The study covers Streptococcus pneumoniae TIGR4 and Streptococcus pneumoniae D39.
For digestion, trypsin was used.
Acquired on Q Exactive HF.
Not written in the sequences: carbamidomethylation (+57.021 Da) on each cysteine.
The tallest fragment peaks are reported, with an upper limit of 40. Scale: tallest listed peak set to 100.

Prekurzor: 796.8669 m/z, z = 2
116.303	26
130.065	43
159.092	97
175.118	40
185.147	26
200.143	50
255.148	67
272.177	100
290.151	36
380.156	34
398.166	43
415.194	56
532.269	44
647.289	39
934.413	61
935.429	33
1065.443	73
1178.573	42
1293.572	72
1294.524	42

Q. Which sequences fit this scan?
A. {"WLDIMSAEDIEDR": 0.99}

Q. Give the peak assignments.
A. y1+ at 175.12 | y2+ at 290.15 | y4+ at 532.27 | y5+ at 647.29 | y8+ at 934.41 | y9+ at 1065.44 | y11+ at 1293.57 | b3+ at 415.19 | y6-NH3++ at 380.16 | a2+ at 272.18 | imm W at 159.09

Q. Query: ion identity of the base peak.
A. m/z 272.177, ion a2+, the first 2 residues (WL), charge 1+, minus CO.

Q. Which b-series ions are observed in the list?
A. b3.

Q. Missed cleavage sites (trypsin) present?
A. None.